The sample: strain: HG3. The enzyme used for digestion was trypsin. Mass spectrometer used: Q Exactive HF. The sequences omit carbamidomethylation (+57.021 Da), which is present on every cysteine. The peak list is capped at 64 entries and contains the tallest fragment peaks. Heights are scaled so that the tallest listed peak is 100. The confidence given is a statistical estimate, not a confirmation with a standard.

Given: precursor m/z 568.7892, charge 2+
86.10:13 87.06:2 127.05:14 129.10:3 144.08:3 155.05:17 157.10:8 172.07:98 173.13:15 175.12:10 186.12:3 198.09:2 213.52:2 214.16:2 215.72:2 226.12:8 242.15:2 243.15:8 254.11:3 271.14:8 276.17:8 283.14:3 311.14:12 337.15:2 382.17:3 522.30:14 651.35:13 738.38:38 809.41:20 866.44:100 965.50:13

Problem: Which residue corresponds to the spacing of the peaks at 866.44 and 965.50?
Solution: For a gap of 99.06, the match is valine (V), with residue mass 99.07.

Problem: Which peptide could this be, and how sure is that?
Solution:
1) GNVGASEFVTR (99%)

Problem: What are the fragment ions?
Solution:
- immonium N, 87.06
- int. VG-CO, 129.10
- a2, 144.08
- b2-NH3, 155.05
- int. VG, 157.10
- b2, 172.07
- y1, 175.12
- a3, 243.15
- b3-NH3, 254.11
- b3, 271.14
- y2, 276.17
- b4-NH3, 311.14
- b5-NH3, 382.17
- y4, 522.30
- y5, 651.35
- y6, 738.38
- y7, 809.41
- y8, 866.44
- y9, 965.50

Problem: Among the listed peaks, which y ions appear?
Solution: y1, y2, y4, y5, y6, y7, y8 and y9.

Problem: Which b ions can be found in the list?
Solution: b2 and b3.

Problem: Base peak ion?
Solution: m/z 866.44 represents y8, namely the last 8 residues (GASEFVTR), charge 1+.

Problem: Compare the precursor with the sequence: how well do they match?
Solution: Calc. m/z 568.7884, error +1.5 ppm.